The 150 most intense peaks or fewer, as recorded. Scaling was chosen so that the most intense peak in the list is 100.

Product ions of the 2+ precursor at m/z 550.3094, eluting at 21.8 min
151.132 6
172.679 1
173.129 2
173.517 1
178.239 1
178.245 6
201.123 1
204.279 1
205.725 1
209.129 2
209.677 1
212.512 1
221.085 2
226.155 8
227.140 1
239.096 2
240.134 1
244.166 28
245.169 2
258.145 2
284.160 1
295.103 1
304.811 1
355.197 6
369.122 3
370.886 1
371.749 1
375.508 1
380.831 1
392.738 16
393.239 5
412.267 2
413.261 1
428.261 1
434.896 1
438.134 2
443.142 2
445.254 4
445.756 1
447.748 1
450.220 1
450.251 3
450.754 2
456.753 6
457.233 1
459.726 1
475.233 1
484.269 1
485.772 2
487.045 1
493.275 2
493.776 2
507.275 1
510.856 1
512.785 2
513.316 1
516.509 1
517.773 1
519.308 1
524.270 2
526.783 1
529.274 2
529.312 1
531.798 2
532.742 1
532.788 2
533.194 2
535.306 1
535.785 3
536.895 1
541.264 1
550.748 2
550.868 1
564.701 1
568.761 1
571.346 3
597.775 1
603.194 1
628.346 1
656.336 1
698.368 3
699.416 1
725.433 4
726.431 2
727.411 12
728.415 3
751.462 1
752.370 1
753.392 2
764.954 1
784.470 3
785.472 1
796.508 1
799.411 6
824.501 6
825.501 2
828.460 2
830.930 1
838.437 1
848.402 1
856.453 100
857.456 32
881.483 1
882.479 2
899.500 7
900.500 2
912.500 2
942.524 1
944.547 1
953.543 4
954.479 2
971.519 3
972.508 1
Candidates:
1. SIDGRVVEPK 0.99
Elemental formula: C47H82N14O16 | Precursor error: +0.8 ppm | Source protein: Heterogeneous nuclear ribonucleoproteins A2/B1 (HNRNPA2B1, P22626) | Residues: 85-94 | Taxon: Homo sapiens | Observed mass: 1098.604 Da
Annotated peaks: a2 (173.129); b2 (201.123); y2-H2O (226.155); y2-NH3 (227.140); y2 (244.166); y2 isotope (245.169); y3-H2O (355.197); y7 2+ (392.738); y7 2+ isotope (393.239); GRVV internal (412.267); y8 2+ (450.251); y8 2+ isotope (450.754); b5 (529.274); y5 (571.346); b6 (628.346); a7 (699.416); b7 (727.411); b7 isotope (728.415); y7 (784.470); y7 isotope (785.472); a8 (828.460); b8-H2O (838.437); b8 (856.453); b8 isotope (857.456); y8-H2O (881.483); y8 (899.500); y8 isotope (900.500)

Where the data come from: The origin of the sample is Homo sapiens. The peptides went into the measurement without being digested by a protease. Ions fragmented via CID.